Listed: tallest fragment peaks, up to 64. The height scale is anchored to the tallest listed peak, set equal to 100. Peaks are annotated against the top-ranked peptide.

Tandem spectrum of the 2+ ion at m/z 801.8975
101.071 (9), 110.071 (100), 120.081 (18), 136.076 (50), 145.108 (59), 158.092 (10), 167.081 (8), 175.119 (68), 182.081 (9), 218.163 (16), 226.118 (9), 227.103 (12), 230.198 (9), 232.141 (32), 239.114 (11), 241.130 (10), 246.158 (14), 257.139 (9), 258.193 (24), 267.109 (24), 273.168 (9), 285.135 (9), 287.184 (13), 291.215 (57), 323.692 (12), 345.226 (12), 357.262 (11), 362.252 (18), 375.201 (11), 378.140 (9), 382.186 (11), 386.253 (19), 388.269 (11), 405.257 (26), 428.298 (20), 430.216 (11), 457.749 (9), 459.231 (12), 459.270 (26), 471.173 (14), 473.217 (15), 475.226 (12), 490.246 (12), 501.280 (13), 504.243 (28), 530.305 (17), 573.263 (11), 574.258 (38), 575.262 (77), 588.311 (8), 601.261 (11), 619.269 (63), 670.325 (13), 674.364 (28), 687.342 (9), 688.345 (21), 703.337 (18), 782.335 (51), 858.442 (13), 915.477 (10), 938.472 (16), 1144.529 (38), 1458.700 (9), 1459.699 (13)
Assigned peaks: cleaved tag (145.108); y1-NH3+ (158.092); y1+ (175.119); b1+ (232.141); b2+ (345.226); b3+ (459.270); y4-NH3+ (473.217); y4+ (490.246); y6+ (674.364); y10+ (1144.529)
Rank 1: [+144.1021]-SINPEEDIAPSMR, 99%
Monoisotopic mass: 1601.7841 Da; Precursor mass error: -2.3 ppm; Cleavages seen: 6 of 12; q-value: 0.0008; From protein: Putative gamma-secretase subunit APH-1C (Aph1c, Q9DCZ9); Position in protein: 103-115; Organism: Mus musculus; Stretches of unproven order: P4-D7, I8-A9, P10-M12

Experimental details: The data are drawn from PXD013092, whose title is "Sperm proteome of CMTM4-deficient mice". The sample was obtained from Mus musculus. Sample conditions: material: sperm; itraq mix: Cmtm4 knockout and wild type. Proteins were subjected to digestion with trypsin. MS/MS acquired on Q Exactive.